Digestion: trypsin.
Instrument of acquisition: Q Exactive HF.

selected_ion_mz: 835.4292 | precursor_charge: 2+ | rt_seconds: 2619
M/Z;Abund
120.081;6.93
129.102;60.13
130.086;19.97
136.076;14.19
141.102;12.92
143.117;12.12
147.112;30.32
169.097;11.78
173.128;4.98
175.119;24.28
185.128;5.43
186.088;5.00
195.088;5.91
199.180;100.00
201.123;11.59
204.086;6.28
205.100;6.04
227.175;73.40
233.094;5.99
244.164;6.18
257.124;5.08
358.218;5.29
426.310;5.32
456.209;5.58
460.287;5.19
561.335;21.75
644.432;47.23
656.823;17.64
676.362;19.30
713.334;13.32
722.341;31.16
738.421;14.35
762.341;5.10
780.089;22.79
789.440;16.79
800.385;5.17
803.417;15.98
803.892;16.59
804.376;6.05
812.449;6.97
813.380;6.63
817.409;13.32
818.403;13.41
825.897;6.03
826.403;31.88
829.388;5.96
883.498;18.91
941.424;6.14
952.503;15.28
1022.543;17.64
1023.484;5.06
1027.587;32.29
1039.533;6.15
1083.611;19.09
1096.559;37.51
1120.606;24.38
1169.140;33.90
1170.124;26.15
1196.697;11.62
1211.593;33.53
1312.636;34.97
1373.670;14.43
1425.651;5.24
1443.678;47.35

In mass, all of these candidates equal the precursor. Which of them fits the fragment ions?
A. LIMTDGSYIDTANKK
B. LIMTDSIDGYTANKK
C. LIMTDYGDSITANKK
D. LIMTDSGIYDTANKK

Answer: A
Match counts for b and y ions: 15 for A, 11 for B, 11 for C and 13 for D.

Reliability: 0.99
Peak annotations: 147.112 [y1 +K]; 460.287 [y4 +ANK]; 561.335 [y5 +T]; 676.362 [y6 +D]; 789.440 [y7 +I]; 952.503 [y8 +Y]; 1039.533 [y9 +S]; 1096.559 [y10 +G]; 1211.593 [y11 +D]; 1312.636 [y12 +T]; 656.823 [y12++]; 1443.678 [y13 +M]; 722.341 [y13++]; 227.175 [b2 +LI]; 358.218 [b3 +M]; 129.102 [y1-H2O]; 130.086 [y1-NH3]; 1425.651 [y13-H2O]; 713.334 [y13-H2O++]; 199.180 [a2]; 186.088 [int AN]; 205.100 [int MT-CO]; 233.094 [int MT]; 136.076 [imm Y]